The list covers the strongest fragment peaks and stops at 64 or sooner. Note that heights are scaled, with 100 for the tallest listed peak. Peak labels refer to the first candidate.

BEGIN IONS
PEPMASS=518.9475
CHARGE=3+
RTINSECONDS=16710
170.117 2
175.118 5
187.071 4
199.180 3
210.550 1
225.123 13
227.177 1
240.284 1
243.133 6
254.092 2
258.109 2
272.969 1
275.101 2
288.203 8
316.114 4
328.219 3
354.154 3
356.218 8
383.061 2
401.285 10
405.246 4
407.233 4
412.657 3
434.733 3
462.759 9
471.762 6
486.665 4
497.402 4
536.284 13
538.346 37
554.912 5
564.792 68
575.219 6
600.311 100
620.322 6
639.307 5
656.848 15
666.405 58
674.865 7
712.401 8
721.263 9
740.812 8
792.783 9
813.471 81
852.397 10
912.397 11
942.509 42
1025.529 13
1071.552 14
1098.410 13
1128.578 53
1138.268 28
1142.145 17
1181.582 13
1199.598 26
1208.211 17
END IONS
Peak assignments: y1 = 175.118, y2 = 288.203, y3 = 401.285, y4 = 538.346, y5 = 666.405, y6 = 813.471, y6^2+ = 407.233, y7 = 942.509, y7^2+ = 471.762, y8 = 1071.552, y8^2+ = 536.284, y9 = 1128.578, y9^2+ = 564.792, y10 = 1199.598, y10^2+ = 600.311, y11^2+ = 656.848, b2 = 243.133, b3 = 356.218, y7-H2O^2+ = 462.759, b2-H2O = 225.123, a3 = 328.219, GE internal = 187.071, LI-CO internal = 199.180, LI internal = 227.177, AGE internal = 258.109, GEE internal = 316.114
Assignment: [+42.0106]-SLIAGEEFQHILR (99%)
Theoretical neutral mass: 1553.8202 Da
Error: +0.3 ppm
Share of listed intensity explained: 73%
Bond coverage: 11 of 12
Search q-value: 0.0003
Observed mass: 1553.821 Da

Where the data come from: Sampled organism(s): Physcomitrium patens. The peptides come from proteins digested with trypsin. Analysis was carried out on LTQ Orbitrap Velos.